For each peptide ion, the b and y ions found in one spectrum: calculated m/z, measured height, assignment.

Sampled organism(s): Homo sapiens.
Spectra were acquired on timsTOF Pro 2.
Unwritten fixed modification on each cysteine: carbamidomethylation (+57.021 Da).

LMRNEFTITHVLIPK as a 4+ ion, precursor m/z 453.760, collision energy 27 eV
353.734 100 y6(2+)
357.250 59 y3
401.233 36 b3
404.258 75 y7(2+)
470.334 26 y4
511.324 38 y9(2+)
515.276 23 b4
569.402 23 y5
622.316 56 b10(2+)
644.318 46 b5
649.379 9 y11(2+)
671.850 55 b11(2+)
706.461 26 y6
791.387 48 b6
807.509 27 y7
892.435 49 b7
1021.640 44 y9

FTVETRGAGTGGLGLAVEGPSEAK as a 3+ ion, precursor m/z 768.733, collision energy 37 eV
249.123 26 b2
444.227 32 y9(2+)
500.769 40 y10(2+)
510.759 47 b10(2+)
529.280 54 y11(2+)
531.277 4 y5
539.270 9 b11(2+)
567.781 46 b12(2+)
588.299 55 y6
624.323 71 b13(2+)
652.833 35 b14(2+)
693.367 32 y15(2+)
709.375 35 b15(2+)
717.341 78 y7
734.383 20 b6
744.894 42 b16(2+)
791.405 34 b7
816.410 45 y8
862.442 25 b8
887.447 100 y9
887.460 53 b19(2+)
914.482 47 y20(2+)
919.463 19 b9
979.003 14 y21(2+)
979.503 18 b21(2+)
1000.531 21 y10
1020.511 35 b10
1028.537 40 y22(2+)
1044.024 34 b22(2+)
1057.552 35 y11
1077.532 29 b11
1079.061 8 y23(2+)
1079.542 48 b23(2+)
1134.554 28 b12
1170.636 14 y12
1247.638 15 b13
1304.659 29 b14

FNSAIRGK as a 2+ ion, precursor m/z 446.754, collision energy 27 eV
262.119 20 b2
349.151 44 b3
473.319 45 y4
544.357 100 y5
631.389 97 y6
745.432 57 y7

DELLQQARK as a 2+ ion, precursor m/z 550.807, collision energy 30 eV
245.077 74 b2
358.161 87 b3
471.245 89 b4
502.310 79 y4
599.304 47 b5
630.368 39 y5
743.452 100 y6
856.536 50 y7

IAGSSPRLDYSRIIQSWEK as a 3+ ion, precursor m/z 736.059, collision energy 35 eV
395.708 5 y6(2+)
416.214 71 b5
462.235 32 y3
574.291 67 b11(2+)
655.349 64 y10(2+)
872.971 100 b16(2+)
897.479 57 b9
903.493 58 y7
939.497 61 y15(2+)
966.010 67 b17(2+)
1011.524 53 y17(2+)
1030.532 42 b18(2+)
1047.042 60 y18(2+)

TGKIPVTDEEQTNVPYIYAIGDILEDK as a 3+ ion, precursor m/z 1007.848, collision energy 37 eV
391.182 25 y3
400.255 45 b4
504.266 34 y4
697.424 43 b7
707.346 58 b13(2+)
732.377 22 y6
755.395 53 y13(2+)
756.881 100 b14(2+)
789.399 45 y7
902.483 11 y8
912.475 37 y16(2+)
943.481 37 b17(2+)
973.520 21 y9
1060.531 39 b19(2+)
1070.536 35 b10
1117.073 47 b20(2+)
1136.583 35 y10
1203.097 45 b22(2+)
1213.584 50 y21(2+)
1412.731 24 y12
1413.686 23 b13
1438.216 53 b26(2+)
1509.784 21 y13
1512.754 27 b14

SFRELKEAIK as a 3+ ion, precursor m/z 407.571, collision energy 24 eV
260.197 34 y2
294.689 59 y5(2+)
331.234 33 y3
351.231 84 y6(2+)
391.209 12 b3
445.740 59 b7(2+)
460.277 55 y4
481.259 100 b8(2+)
520.251 32 b4
537.801 39 b9(2+)
567.338 58 y9(2+)
588.372 84 y5
633.336 62 b5
761.430 59 b6
830.498 52 y7
890.473 4 b7
961.510 4 b8

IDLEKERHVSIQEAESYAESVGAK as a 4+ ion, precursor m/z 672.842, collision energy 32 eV
275.171 43 y3
331.179 72 y7(2+)
461.272 69 y5
520.748 73 y10(2+)
560.809 72 b9(2+)
590.314 69 y6
604.325 68 b10(2+)
661.352 76 y7
724.896 70 b12(2+)
789.418 25 b13(2+)
824.415 47 y8
824.936 63 b14(2+)
834.410 58 y16(2+)
884.484 6 b7
889.458 80 b15(2+)
911.447 63 y9
932.974 59 b16(2+)
1014.505 51 b17(2+)
1021.543 44 b8
1040.490 100 y10
1050.024 28 b18(2+)

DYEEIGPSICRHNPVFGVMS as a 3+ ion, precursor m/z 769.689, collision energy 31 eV
237.090 20 y2
279.098 21 b2
408.140 19 b3
537.183 34 b4
540.249 2 y5
572.290 20 y10(2+)
650.267 13 b5
707.288 20 b6
736.370 14 y7
786.349 26 b13(2+)
800.890 18 y14(2+)
804.341 9 b7
829.401 34 y15(2+)
884.410 10 b15(2+)
885.943 18 y16(2+)
891.373 16 b8
950.464 25 y17(2+)
957.944 20 b16(2+)
986.455 23 b17(2+)
987.472 13 y9
1014.985 16 y18(2+)
1035.989 100 b18(2+)
1101.509 35 b19(2+)

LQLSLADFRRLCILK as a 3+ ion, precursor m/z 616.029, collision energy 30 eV
242.150 45 b2
355.234 28 b3
442.266 20 b4
553.337 52 y8(2+)
646.396 30 y5
702.911 26 y11(2+)
741.414 23 b7
746.427 65 y12(2+)
793.945 36 b13(2+)
802.497 10 y6
802.969 100 y13(2+)
850.487 48 b14(2+)
866.998 42 y14(2+)

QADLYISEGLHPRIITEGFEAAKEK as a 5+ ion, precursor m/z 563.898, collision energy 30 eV
276.155 27 y2
315.130 32 b3
404.250 43 y3
411.721 37 y7(2+)
428.214 35 b4
440.232 36 y8(2+)
475.287 44 y4
546.325 100 y5
555.277 28 y10(2+)
591.277 39 b5
668.361 43 y12(2+)
675.367 56 y6
704.361 7 b6
791.393 37 b7
794.938 76 y14(2+)
797.423 35 b14(2+)
822.436 44 y7
863.468 40 y15(2+)
879.457 32 y8
904.489 31 b16(2+)
920.010 31 y16(2+)
948.521 26 y17(2+)
977.457 26 b9
997.521 33 b18(2+)
1008.500 3 y9
1013.042 34 y18(2+)
1056.558 32 y19(2+)
1109.547 30 y10
1171.095 22 b21(2+)
1194.632 18 y21(2+)

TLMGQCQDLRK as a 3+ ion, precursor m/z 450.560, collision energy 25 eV
303.214 49 y2
410.211 58 y6(2+)
416.298 37 y3
474.240 100 y7(2+)
502.751 54 y8(2+)
531.325 26 y4
568.271 67 y9(2+)
659.383 23 y5
819.414 29 y6
1004.494 10 y8

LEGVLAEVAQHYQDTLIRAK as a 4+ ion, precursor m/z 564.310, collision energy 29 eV
243.134 20 b2
300.155 17 b3
351.237 19 y6(2+)
374.251 18 y3
399.224 12 b4
408.751 12 y7(2+)
472.780 16 y8(2+)
487.335 25 y4
512.308 9 b5
554.311 11 y9(2+)
583.345 5 b6
600.419 17 y5
622.841 12 y10(2+)
686.870 20 y11(2+)
701.467 18 y6
712.388 7 b7
722.389 68 y12(2+)
771.923 33 y13(2+)
816.494 14 y7
836.444 47 y14(2+)
871.963 100 y15(2+)
928.505 28 y16(2+)
944.552 14 y8
978.039 8 y17(2+)
1107.616 7 y9
1244.675 9 y10
1372.733 3 y11
1542.839 2 y13